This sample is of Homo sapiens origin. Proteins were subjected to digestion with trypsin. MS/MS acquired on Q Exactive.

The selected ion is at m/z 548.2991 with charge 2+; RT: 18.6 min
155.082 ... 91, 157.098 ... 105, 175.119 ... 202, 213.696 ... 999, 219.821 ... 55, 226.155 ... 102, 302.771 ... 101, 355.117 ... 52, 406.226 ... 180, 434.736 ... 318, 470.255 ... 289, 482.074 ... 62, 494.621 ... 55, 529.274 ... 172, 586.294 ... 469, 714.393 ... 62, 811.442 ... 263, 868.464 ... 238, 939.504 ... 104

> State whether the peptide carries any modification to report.
Nope.

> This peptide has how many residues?
A total of 12 residues.

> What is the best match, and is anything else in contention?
{"GVAGPKGPAGER": "99%"}

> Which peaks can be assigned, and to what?
internal-GP: 155.082
b2: 157.098
y1: 175.119
internal-PK: 226.155
y8^2: 406.226
y9^2: 434.736
y10^2: 470.255
y5: 529.274
y6: 586.294
y7: 714.393
y8: 811.442
y9: 868.464
y10: 939.504

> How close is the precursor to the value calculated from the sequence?
The theoretical value, m/z 548.2989, yields a relative error of +0.4 ppm.

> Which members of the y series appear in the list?
y1, y5, y6, y7, y8, y9 and y10.